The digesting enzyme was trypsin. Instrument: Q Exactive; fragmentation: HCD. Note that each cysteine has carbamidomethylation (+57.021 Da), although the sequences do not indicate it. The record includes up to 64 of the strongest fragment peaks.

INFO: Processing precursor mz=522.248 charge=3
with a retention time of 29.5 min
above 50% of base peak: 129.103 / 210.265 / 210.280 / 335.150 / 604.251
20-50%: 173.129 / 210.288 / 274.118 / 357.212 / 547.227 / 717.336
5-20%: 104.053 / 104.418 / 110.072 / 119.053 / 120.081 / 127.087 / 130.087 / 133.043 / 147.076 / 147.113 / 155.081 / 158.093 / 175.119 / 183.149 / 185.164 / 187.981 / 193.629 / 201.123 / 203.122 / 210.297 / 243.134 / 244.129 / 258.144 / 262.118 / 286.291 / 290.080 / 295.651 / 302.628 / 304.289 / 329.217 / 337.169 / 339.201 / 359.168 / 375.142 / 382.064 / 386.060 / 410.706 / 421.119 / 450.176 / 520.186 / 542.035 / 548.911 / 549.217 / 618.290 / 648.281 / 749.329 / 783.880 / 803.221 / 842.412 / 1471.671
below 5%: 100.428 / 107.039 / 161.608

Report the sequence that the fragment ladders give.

From precursor m/z 522.248 and charge 3+, the neutral mass comes to 1563.722 Da.

y series, C-terminal end first, starting from the mass of water plus a proton (19.018):
y1 175.119: +156.101 = R
y2 335.150: +160.031 = C(+57.02)
y3 450.176: +115.026 = D
y4 547.227: +97.051 = P
y5 604.251: +57.024 = G
y6 717.336: +113.085 = L/I
The gap from the last y ion to the whole peptide (MH+) is 847.39, which corresponds to a gap, not read here

The b-ion series, read from the N-terminus, with a start of 1.007 (one proton):
b2 201.123: +200.116 = a gap that could be L/I + S, or T + V
b3 329.217: +128.094 = K
b5 618.290: +289.073 = a gap that could be C(+57.02) + E
b6 749.329: +131.039 = M

Between the cleavages of b 749.329 and y 717.336, by the precursor mass: 99.07 = V

Reading, N- to C-terminus: <200.116>K<289.073>MVLGPDCR (unresolved stretches are given as masses). Read L as L or I.

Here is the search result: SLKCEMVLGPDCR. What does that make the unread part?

SL accounts for the 200.116 gap (calc. 200.116).
C[Carbamidomethyl]E accounts for the 289.073 gap (calc. 289.073).
Peptide mass: 1563.721 Da (calculated).

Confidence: 0.99
Assignments:
- 104.05: Imm-M
- 133.04: Imm-C(cam)
- 158.09: y1-NH3
- 173.13: a2
- 175.12: y1
- 201.12: b2
- 274.12: y4²⁺
- 302.63: y5²⁺
- 329.22: b3
- 335.15: y2
- 359.17: y6²⁺
- 421.12: int CEM
- 450.18: y3
- 520.19: int CEMV
- 547.23: y4
- 549.22: int KCEM
- 604.25: y5
- 618.29: b5
- 717.34: y6
- 749.33: b6